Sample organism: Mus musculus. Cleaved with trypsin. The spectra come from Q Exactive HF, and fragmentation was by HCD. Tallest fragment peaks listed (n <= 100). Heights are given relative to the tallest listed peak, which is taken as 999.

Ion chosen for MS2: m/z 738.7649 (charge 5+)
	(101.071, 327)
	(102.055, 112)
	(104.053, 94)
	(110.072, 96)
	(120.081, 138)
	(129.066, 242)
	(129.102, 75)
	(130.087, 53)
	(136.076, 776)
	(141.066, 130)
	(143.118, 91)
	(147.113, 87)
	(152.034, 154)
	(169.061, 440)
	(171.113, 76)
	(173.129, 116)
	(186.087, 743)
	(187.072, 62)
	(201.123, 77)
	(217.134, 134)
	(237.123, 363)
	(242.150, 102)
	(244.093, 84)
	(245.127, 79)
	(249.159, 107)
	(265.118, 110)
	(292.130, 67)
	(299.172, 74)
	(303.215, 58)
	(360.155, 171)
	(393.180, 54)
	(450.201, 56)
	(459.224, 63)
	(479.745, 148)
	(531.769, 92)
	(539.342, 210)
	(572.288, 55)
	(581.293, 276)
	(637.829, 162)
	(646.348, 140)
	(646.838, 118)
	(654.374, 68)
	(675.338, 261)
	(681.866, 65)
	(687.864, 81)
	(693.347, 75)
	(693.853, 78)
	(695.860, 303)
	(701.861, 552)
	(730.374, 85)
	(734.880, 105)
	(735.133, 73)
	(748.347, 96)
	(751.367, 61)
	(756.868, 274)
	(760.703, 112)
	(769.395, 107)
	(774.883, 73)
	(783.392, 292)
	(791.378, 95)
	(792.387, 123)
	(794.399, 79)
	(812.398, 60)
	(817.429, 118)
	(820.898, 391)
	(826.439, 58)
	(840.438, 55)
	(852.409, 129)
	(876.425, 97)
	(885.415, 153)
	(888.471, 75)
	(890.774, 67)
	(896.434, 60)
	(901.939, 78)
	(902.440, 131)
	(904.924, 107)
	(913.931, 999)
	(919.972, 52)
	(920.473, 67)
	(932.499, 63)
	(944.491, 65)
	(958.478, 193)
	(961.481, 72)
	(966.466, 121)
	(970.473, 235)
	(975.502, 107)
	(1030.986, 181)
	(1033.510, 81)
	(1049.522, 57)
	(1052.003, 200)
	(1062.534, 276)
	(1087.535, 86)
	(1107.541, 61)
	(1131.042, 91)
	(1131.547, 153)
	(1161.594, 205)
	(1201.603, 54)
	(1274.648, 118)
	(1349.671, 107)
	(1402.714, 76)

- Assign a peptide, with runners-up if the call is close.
  GQPFDVGPRYTQLQYIGEGAYGMVSSAYDHVRK
Match confidence: confident
Could also be: n/a

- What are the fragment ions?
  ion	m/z
y17++	913.931
immonium Y	136.076
b2+	186.087
b2-NH3+	169.061
y15++	820.898
internal YT-CO	237.123
immonium Q	101.071
y9+	1062.534
y13++	756.868
y12++	675.338
internal GA	129.066
y18++	970.473
y4+	539.342
y10+	1161.594
y19++	1052.003
y8-NH3+	958.478
internal PFD	360.155
y16++	885.415
y8-NH3++	479.745
immonium F	120.081
internal PF-CO	217.134
y14++	792.387
y6+	817.429
immonium E	102.055
internal YT	265.118
y8+	975.502
y17-H2O++	904.924
y12+	1349.671
internal QL	242.150
immonium H	110.072
y13-NH3++	748.347
immonium M	104.053
y9++	531.769
internal IG-CO	143.118
y1+	147.113
y29+++	1087.535
b13++	730.374
internal GEG	244.093
internal PF	245.127
b14++	794.399
internal IG	171.113
y7+	888.471
y1-H2O+	129.102
y5+	654.374
internal QY	292.130
internal PFDV	459.224
internal GE	187.072
y2+	303.215
internal YTQ	393.180
y1-NH3+	130.087

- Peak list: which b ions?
  b2, b13 and b14.